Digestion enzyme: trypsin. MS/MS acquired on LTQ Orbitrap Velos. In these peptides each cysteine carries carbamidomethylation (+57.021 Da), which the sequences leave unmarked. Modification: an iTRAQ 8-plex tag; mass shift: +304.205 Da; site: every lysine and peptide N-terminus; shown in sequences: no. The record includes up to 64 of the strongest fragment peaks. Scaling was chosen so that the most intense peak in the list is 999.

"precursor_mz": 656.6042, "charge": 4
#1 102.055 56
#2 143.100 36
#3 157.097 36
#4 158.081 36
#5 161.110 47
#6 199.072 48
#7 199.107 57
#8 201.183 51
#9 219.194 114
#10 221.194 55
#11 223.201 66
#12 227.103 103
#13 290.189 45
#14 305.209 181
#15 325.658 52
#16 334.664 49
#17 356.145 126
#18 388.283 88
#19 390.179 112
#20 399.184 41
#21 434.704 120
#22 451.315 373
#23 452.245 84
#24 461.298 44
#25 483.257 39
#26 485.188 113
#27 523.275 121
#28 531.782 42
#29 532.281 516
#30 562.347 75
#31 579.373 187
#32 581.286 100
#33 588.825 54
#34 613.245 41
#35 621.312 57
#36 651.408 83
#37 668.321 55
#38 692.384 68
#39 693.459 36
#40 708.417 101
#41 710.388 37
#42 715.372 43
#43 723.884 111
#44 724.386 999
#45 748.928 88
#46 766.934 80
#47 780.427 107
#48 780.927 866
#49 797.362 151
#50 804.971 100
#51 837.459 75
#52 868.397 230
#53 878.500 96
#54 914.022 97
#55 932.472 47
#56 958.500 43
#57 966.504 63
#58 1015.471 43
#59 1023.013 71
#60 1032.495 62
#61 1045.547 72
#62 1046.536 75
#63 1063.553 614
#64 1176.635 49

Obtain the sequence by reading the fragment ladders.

In neutral form, the 4+ precursor at m/z 656.6042 has a mass of 2622.388 Da.

The y series is read from the C-terminus and starts from water plus a proton (19.018):
y1 451.315: +432.297 = K(+304.21)
y2 579.373: +128.058 = Q
y3 708.417: +129.044 = E
y4 837.459: +129.042 = E
y5 966.504: +129.045 = E
y6 1063.553: +97.049 = P
y7 1176.635: +113.082 = L/I
How far from the last y ion to MH+? 1446.76 = residues not identified by this step

Beginning at a proton (1.007), read the b ions from the N-terminus:
b1 452.245: +451.238 = M(+15.99) with the terminal +304.21
b2 581.286: +129.041 = E
b3 668.321: +87.035 = S
b4 797.362: +129.041 = E
b5 868.397: +71.035 = A
b6 1015.471: +147.074 = F

From b 1015.471, y 1176.635 and the neutral mass: 432.30 = K(+304.21)

Matched peptide: M[+15.9949]ESEAFKIPEEEQK. Calculated mass: 2622.398 Da. Caveat: nothing in these steps tells L from I.

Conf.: near certain
Fragment matches:
mz,ion
102.055,Imm-E
199.107,int(PE-CO)
227.103,int(PE)
290.189,y2++
305.209,whole tag
356.145,int(PEE)
451.315,y1+
452.245,b1+
485.188,int(PEEE)
523.275,y6-H2O++
532.281,y6++
562.347,y2-NH3+
579.373,y2+
581.286,b2+
588.825,y7++
613.245,int(PEEEQ)
651.408,int(AFK)
668.321,b3+
693.459,int(FKI)
708.417,y3+
715.372,b7-H2O++
724.386,b7++
780.927,b8++
797.362,b4+
804.971,y8++
837.459,y4+
868.397,b5+
878.500,y9++
914.022,y10++
958.500,b11++
966.504,y5+
1015.471,b6+
1023.013,b12++
1045.547,y6-H2O+
1046.536,y6-NH3+
1063.553,y6+
1176.635,y7+